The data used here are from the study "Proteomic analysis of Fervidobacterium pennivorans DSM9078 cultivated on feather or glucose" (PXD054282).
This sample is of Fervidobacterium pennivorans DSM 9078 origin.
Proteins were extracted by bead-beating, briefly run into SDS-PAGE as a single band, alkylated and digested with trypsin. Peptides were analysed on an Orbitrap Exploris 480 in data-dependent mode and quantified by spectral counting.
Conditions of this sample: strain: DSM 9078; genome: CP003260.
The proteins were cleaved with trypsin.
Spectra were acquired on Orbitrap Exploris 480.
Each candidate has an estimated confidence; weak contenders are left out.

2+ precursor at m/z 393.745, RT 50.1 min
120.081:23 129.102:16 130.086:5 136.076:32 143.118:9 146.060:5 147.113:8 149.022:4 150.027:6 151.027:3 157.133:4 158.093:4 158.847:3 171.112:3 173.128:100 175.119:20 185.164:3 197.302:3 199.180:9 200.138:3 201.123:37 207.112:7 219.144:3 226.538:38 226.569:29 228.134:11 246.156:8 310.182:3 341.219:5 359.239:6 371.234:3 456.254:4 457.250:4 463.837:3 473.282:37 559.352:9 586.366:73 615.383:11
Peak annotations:
158.093: y1-NH3
173.128: a2
175.119: y1
200.138: int(LN-CO)
201.123: b2
228.134: int(LN)
246.156: y2
341.219: int(LLN)
359.239: y3
456.254: y4-NH3
473.282: y4
586.366: y5
Candidate peptides:
* SLLNIAR (0.98)
Modified residues: none
Molecular formula: C34H63N11O10
Matched intensity: 56%
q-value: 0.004
Protein: Alpha-1,4 glucan phosphorylase (Ferpe_1806, H9UEB6)
Residues: 796-802
Protein's organism: Fervidobacterium pennivorans
Measured neutral mass: 785.475 Da
Order not fixed by the main ion series: S1-L2